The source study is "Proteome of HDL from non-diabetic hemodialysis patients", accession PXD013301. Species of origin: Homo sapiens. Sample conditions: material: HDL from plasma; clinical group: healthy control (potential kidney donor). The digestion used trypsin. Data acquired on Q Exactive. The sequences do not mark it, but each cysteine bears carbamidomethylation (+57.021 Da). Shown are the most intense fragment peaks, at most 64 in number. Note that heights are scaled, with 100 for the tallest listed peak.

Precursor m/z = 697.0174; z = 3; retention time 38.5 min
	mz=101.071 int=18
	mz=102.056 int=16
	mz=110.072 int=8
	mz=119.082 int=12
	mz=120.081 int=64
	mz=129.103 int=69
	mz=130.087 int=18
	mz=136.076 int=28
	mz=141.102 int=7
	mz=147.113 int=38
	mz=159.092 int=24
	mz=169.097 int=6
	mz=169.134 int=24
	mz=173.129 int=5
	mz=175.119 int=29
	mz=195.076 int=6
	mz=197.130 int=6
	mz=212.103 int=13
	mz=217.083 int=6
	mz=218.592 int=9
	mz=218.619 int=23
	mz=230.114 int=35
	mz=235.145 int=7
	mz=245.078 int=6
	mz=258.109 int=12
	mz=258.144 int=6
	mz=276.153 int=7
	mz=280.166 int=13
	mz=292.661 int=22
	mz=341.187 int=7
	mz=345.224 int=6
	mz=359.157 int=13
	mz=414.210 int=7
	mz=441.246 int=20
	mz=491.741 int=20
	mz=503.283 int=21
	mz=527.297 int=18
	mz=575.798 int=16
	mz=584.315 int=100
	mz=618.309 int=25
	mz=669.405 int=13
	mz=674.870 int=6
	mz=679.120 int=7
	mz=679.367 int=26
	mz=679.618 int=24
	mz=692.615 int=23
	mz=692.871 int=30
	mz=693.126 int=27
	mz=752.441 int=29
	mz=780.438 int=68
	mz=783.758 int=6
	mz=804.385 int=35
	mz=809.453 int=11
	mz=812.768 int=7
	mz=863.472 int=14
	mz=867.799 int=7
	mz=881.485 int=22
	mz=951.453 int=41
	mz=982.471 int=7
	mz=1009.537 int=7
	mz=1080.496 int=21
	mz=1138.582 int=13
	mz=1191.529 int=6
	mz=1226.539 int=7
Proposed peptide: REQLGPVTQEFWDNLEK, very strong, 99%
Mods: none
Molecular formula: C93H141N25O30
Bond coverage: 13 of 16
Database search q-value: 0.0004
Neutral mass: 2088.030 Da
Specificity: one end was not made by the enzyme
Ion assignments: 101.071: Imm-Q; 102.056: Imm-E; 120.081: Imm-F; 129.103: y1-H2O; 130.087: y1-NH3; 147.113: y1; 159.092: Imm-W; 169.134: int PV-CO; 197.130: int PV; 212.103: int TQ-H2O; 230.114: int TQ; 258.109: int EQ; 258.144: y2-H2O; 276.153: y2; 292.661: b5 2+; 341.187: b6 2+; 359.157: int TQE; 414.210: b3; 441.246: b8 2+; 503.283: y4; 527.297: b4; 584.315: b5; 618.309: y5; 752.441: a7; 780.438: b7; 804.385: y6; 863.472: b8-H2O; 881.485: b8; 951.453: y7; 1009.537: b9; 1080.496: y8; 1138.582: b10; 1191.529: y9-NH3